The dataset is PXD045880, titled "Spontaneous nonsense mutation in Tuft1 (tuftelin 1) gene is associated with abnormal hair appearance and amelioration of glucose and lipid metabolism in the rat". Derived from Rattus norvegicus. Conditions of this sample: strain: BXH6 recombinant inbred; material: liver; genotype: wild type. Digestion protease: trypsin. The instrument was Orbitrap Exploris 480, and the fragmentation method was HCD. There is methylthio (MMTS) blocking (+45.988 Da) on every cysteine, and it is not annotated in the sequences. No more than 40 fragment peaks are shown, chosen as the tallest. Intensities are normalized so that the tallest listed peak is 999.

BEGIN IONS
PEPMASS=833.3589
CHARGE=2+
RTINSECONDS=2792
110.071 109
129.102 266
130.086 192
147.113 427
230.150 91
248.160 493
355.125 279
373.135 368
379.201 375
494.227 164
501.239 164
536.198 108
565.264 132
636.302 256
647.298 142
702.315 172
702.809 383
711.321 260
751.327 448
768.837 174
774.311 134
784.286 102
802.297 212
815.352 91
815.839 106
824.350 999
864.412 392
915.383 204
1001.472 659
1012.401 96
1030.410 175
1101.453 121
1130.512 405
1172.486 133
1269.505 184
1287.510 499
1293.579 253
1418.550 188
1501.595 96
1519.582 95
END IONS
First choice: EDQYEHLDAADMTK
How sure: 99%
Also possible: n/a
Molecular formula: C69H104N18O28S | Calculated mass: 1664.6988 Da | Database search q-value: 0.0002 | Organism: Rattus norvegicus | Stretches of unproven order: none
Peak annotations: 824.350 parent-H2O(2+) | 1001.472 y9 | 1287.510 b11 | 248.160 y2 | 751.327 y7 | 147.113 y1 | 1130.512 y10 | 864.412 y8 | 702.809 y12-NH3(2+) | 379.201 y3 | 373.135 b3 | 355.125 b3-H2O | 129.102 y1-H2O | 711.321 y12(2+) | 636.302 y6 | 1293.579 y11 | 802.297 b6 | 915.383 b7 | 130.086 y1-NH3 | 1418.550 b12 | 1269.505 b11-H2O | 1030.410 b8 | 768.837 y13(2+) | 702.315 y12-H2O(2+) | 494.227 y4 | 501.239 y9(2+) | 647.298 y11(2+) | 1172.486 b10 | 565.264 y5 | 1101.453 b9 | 110.071 H immonium | 536.198 b4 | 784.286 b6-H2O | 1501.595 b13-H2O | 1012.401 b8-H2O | 230.150 y2-H2O